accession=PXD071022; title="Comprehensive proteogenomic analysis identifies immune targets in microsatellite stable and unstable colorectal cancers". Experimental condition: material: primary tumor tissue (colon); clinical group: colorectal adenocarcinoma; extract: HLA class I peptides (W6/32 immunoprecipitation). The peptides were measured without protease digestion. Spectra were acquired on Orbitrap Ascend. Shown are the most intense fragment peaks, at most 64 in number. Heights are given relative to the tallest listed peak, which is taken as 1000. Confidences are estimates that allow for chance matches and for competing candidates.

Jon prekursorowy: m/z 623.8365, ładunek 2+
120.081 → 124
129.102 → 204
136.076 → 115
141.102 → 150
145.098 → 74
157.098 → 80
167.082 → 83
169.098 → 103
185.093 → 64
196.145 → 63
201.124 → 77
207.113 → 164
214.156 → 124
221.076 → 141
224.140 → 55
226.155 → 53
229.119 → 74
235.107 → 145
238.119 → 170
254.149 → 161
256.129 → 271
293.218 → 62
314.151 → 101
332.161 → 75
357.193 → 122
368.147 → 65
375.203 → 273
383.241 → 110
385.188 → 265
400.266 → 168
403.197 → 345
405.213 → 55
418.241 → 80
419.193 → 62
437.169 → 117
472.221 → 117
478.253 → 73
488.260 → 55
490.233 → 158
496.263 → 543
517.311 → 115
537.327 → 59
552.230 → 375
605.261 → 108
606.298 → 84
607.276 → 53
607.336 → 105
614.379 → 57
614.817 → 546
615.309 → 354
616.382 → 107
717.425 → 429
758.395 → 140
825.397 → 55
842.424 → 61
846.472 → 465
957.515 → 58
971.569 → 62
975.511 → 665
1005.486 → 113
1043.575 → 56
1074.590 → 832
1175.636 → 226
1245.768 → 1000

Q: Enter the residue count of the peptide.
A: 11 residues in total.

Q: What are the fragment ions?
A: {"y3+": 418.24, "y4+": 517.31, "y5+": 616.38, "y6+": 717.43, "y7+": 846.47, "y8+": 975.51, "y8++": 488.26, "y9+": 1074.59, "y10+": 1175.64, "y1-H2O+": 129.10, "y8-H2O+": 957.52, "b3-H2O+": 254.15, "a2+": 145.10}

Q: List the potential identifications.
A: ATVEETVVRDK (prob. 0.99)

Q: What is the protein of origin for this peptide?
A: Serine/threonine-protein phosphatase 2A 65 kDa regulatory subunit A alpha isoform (PPP2R1A, P30153), residues 97 to 107 (shared; other genes: 1).

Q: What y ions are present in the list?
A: y3, y4, y5, y6, y7, y8, y9 and y10.